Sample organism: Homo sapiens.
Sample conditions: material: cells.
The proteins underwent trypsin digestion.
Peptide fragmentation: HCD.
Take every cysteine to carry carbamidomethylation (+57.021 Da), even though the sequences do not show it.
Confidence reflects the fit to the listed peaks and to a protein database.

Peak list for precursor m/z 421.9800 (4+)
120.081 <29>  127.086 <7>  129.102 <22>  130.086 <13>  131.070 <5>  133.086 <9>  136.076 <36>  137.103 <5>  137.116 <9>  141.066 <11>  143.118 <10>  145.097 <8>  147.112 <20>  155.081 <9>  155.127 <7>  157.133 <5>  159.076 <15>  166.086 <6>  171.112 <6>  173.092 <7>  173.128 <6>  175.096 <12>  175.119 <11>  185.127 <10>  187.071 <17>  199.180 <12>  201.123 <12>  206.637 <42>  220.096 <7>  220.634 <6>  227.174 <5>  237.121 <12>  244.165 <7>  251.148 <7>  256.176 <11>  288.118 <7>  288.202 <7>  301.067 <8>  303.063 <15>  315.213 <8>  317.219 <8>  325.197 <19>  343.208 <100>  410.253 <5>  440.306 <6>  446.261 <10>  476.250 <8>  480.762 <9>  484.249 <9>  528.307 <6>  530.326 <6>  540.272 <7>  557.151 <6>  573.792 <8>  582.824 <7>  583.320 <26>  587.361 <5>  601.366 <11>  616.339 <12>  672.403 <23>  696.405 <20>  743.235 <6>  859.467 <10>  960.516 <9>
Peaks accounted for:
- y1+, 147.11
- y3+, 317.22
- y4+, 446.26
- y5+, 583.32
- y6+, 696.41
- y7+, 859.47
- y8+, 960.52
- y8++, 480.76
- y10++, 573.79
- b2+, 256.18
- b3+, 343.21
- b4++, 220.63
- y1-H2O+, 129.10
- y1-NH3+, 130.09
- b2-NH3++, 120.08
- b3-H2O+, 325.20
- a3+, 315.21
- int(GL-CO), 143.12
- int(GE-CO), 159.08
- int(GL), 171.11
- int(GE), 187.07
- int(IH), 251.15
- int(GET), 288.12
- Y immonium, 136.08
Interpretation: RVSPVGETYIHEGLK 99%
Modified residues: none; Formula: C75H121N21O23; Calculated mass: 1683.8944 Da; Intensity explained: 53%; Bond coverage: 11 of 14; Protein match: Anthrax toxin receptor 2 (ANTXR2, P58335); Organism: Homo sapiens; Precursor neutral mass: 1683.891 Da; Order not fixed by the main ion series: R1-V2, G6-E7, G13-L14